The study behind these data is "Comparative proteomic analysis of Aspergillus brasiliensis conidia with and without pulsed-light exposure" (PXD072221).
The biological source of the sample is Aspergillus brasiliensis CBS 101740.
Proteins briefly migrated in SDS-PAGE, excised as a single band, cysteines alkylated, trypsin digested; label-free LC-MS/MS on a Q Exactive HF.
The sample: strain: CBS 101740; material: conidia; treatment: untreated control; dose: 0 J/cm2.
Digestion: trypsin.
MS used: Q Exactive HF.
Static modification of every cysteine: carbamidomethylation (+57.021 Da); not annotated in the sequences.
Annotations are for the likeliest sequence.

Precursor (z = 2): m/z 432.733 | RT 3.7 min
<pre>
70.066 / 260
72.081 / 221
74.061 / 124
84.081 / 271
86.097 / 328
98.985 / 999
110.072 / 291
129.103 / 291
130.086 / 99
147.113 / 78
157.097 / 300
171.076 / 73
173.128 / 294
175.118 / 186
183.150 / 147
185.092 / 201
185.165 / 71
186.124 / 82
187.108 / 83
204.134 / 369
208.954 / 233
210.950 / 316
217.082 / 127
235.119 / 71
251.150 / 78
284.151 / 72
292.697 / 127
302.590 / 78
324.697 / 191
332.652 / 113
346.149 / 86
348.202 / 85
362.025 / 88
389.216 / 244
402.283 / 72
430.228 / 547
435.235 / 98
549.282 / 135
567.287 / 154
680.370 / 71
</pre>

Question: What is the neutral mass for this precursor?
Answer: 863.451 Da = 2 × (m/z − 1.00728).

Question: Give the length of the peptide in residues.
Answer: Length: 8 residues.

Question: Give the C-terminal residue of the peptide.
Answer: That is lysine (K).

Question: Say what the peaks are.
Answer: 147.11 (y1), 204.13 (y2), 430.23 (y4), 567.29 (y5), 284.15 (y5^2), 680.37 (y6), 389.22 (y7^2), 185.09 (b2), 435.24 (b4), 129.10 (y1-18), 130.09 (y1-17), 186.12 (y2-18), 187.11 (y2-17), 549.28 (y5-18), 157.10 (a2), 235.12 (internal HP), 251.15 (internal IH), 348.20 (internal PIH), 70.07 (P immonium), 84.08 (K-17 immonium), 86.10 (L/I immonium), 110.07 (H immonium)

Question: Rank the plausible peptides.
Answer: {"SPIHPEGK": 0.99}

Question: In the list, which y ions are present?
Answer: y1, y2, y4, y5, y6 and y7.

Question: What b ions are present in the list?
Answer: b2 and b4.

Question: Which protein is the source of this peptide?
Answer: ATP citrate synthase (ASPBRDRAFT_113999, A0A1L9V0K1), residues 382 to 389.

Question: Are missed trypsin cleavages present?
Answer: Missed sites: 0.